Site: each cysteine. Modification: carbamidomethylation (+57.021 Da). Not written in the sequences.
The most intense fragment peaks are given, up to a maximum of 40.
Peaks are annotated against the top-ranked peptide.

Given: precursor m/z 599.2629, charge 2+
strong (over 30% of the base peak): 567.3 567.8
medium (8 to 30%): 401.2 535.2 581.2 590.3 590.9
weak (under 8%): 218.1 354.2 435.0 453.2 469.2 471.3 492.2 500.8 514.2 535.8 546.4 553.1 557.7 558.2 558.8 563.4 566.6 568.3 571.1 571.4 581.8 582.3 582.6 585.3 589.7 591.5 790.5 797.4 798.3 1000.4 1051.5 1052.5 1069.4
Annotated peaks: b5-18 at 567.3, b3 at 401.2, prec-18^2 at 590.3, y7 at 797.4, b9 at 1051.5, b4 at 514.2, b5 at 585.3, b9 13C at 1052.5
Peptide call: REDLAGM(+15.99)M(+15.99)DK
Posterior probability: 90%
Matched intensity: 46%; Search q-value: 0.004; From protein: Saposin B-type domain-containing protein (AB1Y20_013267, A0AB34IMY7); Protein positions: 238-247; Measured neutral mass: 1196.511 Da

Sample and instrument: In terms of species, the sample is from Prymnesium parvum. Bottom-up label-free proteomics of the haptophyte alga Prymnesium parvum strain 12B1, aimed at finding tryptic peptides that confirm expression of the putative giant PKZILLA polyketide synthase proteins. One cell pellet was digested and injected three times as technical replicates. Experimental condition: strain: 12B1; material: lyophilized cell pellet; extract: tryptic peptides (urea/SDS lysate). Enzyme used for proteolysis: trypsin. How were the spectra acquired? On Orbitrap Fusion, using CID. The fragment scans are low resolution (about ±0.5 m/z).